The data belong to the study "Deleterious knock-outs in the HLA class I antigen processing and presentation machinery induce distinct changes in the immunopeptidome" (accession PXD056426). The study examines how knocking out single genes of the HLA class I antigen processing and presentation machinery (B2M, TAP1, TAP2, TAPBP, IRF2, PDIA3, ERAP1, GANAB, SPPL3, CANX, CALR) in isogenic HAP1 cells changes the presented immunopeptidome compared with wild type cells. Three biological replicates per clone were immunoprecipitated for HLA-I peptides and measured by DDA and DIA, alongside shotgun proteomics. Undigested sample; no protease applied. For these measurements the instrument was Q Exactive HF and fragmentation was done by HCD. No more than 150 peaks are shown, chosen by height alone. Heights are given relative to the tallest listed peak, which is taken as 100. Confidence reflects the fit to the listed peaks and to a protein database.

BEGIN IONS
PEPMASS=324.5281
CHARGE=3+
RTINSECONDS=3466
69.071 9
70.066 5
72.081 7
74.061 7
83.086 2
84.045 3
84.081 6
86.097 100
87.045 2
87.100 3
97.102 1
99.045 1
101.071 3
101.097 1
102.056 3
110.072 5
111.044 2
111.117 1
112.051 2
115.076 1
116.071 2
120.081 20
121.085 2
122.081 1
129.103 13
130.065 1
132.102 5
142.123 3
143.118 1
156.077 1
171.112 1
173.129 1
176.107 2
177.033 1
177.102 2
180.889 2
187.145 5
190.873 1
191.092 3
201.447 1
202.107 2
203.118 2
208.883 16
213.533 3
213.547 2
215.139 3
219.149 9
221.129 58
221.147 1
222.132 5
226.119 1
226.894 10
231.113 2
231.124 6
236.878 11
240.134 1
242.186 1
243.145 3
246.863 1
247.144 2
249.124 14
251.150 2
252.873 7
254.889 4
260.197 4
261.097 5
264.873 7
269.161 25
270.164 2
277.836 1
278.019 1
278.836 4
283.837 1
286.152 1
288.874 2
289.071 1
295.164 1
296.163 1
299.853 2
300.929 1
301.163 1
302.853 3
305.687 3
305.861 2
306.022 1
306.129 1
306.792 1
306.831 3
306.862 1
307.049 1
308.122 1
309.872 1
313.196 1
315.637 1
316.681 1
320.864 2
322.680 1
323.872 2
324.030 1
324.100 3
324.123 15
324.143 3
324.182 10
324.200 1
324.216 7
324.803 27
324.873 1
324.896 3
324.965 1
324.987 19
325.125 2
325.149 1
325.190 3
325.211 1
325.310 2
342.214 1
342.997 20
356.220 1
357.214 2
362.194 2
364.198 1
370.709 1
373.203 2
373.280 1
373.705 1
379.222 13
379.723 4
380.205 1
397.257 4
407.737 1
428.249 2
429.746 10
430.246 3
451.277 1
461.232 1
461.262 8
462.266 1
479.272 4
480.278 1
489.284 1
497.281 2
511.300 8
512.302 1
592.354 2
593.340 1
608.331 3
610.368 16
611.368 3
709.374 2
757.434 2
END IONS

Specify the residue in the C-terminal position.
Leucine or isoleucine, L/I.

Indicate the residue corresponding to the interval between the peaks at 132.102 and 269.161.
The residue mass of histidine (H) is 137.059, which matches the gap of 137.059.

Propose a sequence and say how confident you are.
ITFVNKHL
Confidence: very high, 99%
Other candidates: none in contention

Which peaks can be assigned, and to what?
imm L/I = 86.097; y2 = 269.161; imm F = 120.081; y5 = 610.368; y6 2+ = 379.222; y7 2+ = 429.746; y4 = 511.300; imm T = 74.061; imm V = 72.081; imm K-NH3 = 84.081; imm H = 110.072; y1 = 132.102; a2 = 187.145; int(VNKH) = 479.272; y3 = 397.257; y6 2+ iso1 = 379.723; y5 iso1 = 611.368; y7 2+ iso1 = 430.246; imm L/I iso1 = 87.100; y5 2+ = 305.687; b2 = 215.139; y2-H2O = 251.150; y2 iso1 = 270.164; y6 = 757.434; imm F iso1 = 121.085; int(NKH) = 380.205; int(VNK) = 342.214; y5-NH3 = 593.340; int(FVNK) = 489.284; int(VNKH) iso1 = 480.278; y6-NH3 2+ = 370.709; y4 iso1 = 512.302

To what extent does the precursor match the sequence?
Theory gives m/z 324.5273; the error is then +2.5 ppm.

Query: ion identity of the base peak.
m/z 86.097 is imm L/I: the immonium ion of leucine or isoleucine.

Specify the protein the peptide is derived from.
Alpha-parvin (PARVA, Q9NVD7), residues 269 to 276 (not unique: other genes encoding it, 1).

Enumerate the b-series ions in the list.
b2.